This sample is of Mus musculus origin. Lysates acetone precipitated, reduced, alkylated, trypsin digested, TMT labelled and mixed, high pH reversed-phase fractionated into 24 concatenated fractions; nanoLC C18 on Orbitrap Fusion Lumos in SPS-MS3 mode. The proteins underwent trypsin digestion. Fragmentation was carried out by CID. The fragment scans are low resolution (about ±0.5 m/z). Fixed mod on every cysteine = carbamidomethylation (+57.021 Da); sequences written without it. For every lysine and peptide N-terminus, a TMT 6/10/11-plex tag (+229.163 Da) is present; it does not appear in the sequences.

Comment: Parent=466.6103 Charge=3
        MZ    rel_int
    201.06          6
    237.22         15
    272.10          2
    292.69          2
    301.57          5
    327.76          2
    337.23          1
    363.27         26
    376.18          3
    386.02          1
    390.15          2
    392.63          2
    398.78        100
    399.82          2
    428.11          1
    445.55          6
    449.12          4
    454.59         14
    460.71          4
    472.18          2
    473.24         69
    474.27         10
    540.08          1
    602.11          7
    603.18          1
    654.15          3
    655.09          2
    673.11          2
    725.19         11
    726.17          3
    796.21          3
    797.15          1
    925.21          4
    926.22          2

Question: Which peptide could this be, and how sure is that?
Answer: APAANAAEPK (prob. 99%)

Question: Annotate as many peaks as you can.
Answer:
237.22,y2^2+
301.57,y3^2+
363.27,b6^2+
376.18,y1
398.78,b7^2+
454.59,b8-H2O^2+ or b8-NH3^2+
460.71,p-H2O^3+
473.24,y2
474.27,y2 isotope
602.11,y3
603.18,y3 isotope
654.15,b5
655.09,b5 isotope
673.11,y4
725.19,b6
726.17,b6 isotope
796.21,b7
797.15,b7 isotope
925.21,b8
926.22,b8 isotope

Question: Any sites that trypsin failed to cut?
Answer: None present.

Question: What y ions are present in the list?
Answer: y1, y2, y3 and y4.